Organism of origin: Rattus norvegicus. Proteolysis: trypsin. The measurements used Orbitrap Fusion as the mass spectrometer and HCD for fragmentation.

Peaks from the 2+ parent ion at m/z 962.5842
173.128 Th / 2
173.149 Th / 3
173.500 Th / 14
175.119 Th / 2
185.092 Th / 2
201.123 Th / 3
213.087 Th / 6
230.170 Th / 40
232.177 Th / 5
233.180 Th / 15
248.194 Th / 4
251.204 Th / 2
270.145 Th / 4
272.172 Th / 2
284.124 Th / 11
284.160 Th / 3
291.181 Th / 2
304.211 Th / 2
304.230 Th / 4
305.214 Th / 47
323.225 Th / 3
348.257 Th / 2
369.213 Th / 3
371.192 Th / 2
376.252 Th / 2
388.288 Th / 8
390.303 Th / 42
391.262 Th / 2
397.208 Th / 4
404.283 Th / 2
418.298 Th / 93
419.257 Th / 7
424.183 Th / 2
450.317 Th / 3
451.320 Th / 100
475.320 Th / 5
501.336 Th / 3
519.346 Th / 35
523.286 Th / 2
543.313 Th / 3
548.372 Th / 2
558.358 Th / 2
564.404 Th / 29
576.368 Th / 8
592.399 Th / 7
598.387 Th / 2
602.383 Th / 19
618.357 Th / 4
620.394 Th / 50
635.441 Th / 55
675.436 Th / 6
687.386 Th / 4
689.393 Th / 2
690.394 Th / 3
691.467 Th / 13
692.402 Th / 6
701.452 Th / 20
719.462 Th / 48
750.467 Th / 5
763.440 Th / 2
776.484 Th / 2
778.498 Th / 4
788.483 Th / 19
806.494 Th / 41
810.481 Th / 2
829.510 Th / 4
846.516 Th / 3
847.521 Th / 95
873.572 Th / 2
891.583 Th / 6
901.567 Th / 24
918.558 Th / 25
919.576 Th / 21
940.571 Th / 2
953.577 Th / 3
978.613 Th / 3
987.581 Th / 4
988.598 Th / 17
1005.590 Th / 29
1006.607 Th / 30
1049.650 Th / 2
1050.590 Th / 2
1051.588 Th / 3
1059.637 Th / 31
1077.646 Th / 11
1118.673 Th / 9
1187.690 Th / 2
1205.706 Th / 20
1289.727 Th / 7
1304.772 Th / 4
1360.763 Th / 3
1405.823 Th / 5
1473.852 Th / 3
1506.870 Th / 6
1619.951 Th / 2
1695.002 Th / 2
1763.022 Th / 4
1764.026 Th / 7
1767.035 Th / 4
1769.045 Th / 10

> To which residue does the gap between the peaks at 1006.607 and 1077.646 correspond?
Observed 71.039, residue mass 71.037, matched to alanine (A).

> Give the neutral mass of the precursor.
Mass (neutral) 1923.154 Da, computed as (m/z − 1.00728) × 2.

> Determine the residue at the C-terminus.
That is lysine (K).

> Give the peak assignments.
451.320 (y1 +K[+304.2071]), 564.404 (y2 +L), 635.441 (y3 +A), 750.467 (y4 +D), 847.521 (y5 +P), 918.558 (y6 +A), 1005.590 (y7 +S), 1118.673 (y8 +L), 1205.706 (y9 +S), 1304.772 (y10 +V), 1405.823 (y11 +T), 1506.870 (y12 +T), 418.298 (b1 +[+304.2071]-I), 519.346 (b2 +T), 620.394 (b3 +T), 719.462 (b4 +V), 806.494 (b5 +S), 919.576 (b6 +L), 1006.607 (b7 +S), 1077.646 (b8 +A), 1289.727 (b10 +PD), 1360.763 (b11 +A), 1473.852 (b12 +L), 829.510 (y5-18), 987.581 (y7-18), 1187.690 (y9-18), 501.336 (b2-18), 602.383 (b3-18), 701.452 (b4-18), 788.483 (b5-18), 901.567 (b6-18), 988.598 (b7-18), 1059.637 (b8-18), 390.303 (a1), 592.399 (a3), 691.467 (a4), 778.498 (a5), 891.583 (a6), 978.613 (a7), 1049.650 (a8), 953.577 (parent-18^2+), 173.128 (int(TV-28)), 185.092 (int(PD-28)), 201.123 (int(TV)), 213.087 (int(PD)), 284.124 (int(APD)), 369.213 (int(LSAP)), 397.208 (int(PDAL)), 305.214 (intact tag)

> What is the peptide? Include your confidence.
[+304.2071]-ITTVSLSAPDALK[+304.2071]
Confidence: 99%

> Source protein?
Sortilin-related receptor (Sorl1, P0DSP1), residues 2020 to 2032.

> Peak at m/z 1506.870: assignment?
Ion y12 is the peak at m/z 1506.870: the last 12 residues (TTVSLSAPDALK), charge 1+.